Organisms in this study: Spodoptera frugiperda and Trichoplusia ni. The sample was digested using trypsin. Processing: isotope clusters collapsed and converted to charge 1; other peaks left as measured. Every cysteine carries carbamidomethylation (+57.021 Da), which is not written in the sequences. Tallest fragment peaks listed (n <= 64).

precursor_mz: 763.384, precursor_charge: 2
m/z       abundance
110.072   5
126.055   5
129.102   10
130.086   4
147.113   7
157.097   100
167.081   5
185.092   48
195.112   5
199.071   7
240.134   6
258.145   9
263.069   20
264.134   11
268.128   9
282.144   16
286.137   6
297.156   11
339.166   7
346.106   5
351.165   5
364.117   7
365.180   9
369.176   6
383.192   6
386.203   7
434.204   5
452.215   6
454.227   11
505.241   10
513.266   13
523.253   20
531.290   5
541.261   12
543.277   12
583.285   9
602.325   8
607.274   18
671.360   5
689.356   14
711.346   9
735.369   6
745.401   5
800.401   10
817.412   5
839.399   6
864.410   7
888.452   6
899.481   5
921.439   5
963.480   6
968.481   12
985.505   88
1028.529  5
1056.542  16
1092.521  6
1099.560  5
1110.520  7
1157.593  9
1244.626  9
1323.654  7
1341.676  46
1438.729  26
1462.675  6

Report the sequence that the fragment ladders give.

In neutral form, the 2+ precursor at m/z 763.384 has a mass of 1524.753 Da.

The y series goes from the C-terminus, and its starting value is water plus a proton (19.018):
y1 147.113: +128.095 = K
y? 531.290: +384.177 = residues left unassigned
y? 602.325: +71.035 = A
y? 689.356: +87.031 = S
y? 817.412: +128.056 = Q
y? 888.452: +71.040 = A
y? 985.505: +97.053 = P
y? 1056.542: +71.037 = A
y? 1157.593: +101.051 = T
y? 1244.626: +87.033 = S
y? 1341.676: +97.050 = P
y? 1438.729: +97.053 = P
How far from the last y ion to MH+? 87.03 = S

For the b series, read from the N-terminus and start from a proton (1.007):
b2 185.092: +184.085 = a gap that may be P + S (this step gives no order)
b3 282.144: +97.052 = P
b4 369.176: +87.032 = S
b6 541.261: +172.085 = a gap that may be A + T (this step gives no order)

The steps fix SPPSTAPAQSA{384.177}K, where a mass stands for residues that they leave open.

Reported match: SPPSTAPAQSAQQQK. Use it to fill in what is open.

384.177 Da is QQQ, whose residues add up to 384.176.
Whole peptide: calculated 1524.753 Da, measured 1524.753.

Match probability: 0.99
Fragment ions: 129.102 -> y1-H2O, 130.086 -> y1-NH3, 147.113 -> y1, 157.097 -> a2, 167.081 -> b2-H2O, 185.092 -> b2, 195.112 -> internal PP, 240.134 -> internal APA, 258.145 -> y2-NH3, 264.134 -> b3-H2O, 282.144 -> b3, 297.156 -> internal PAQ, 351.165 -> b4-H2O, 369.176 -> b4, 383.192 -> internal PPST, 386.203 -> y3-NH3, 452.215 -> b5-H2O, 454.227 -> internal PPSTA, 513.266 -> a6, 523.253 -> b6-H2O, 531.290 -> y4, 541.261 -> b6, 583.285 -> internal PAQSAQ, 602.325 -> y5, 689.356 -> y6, 817.412 -> y7, 888.452 -> y8, 968.481 -> y9-NH3, 985.505 -> y9, 1056.542 -> y10, 1157.593 -> y11, 1244.626 -> y12, 1323.654 -> y13-H2O, 1341.676 -> y13, 1438.729 -> y14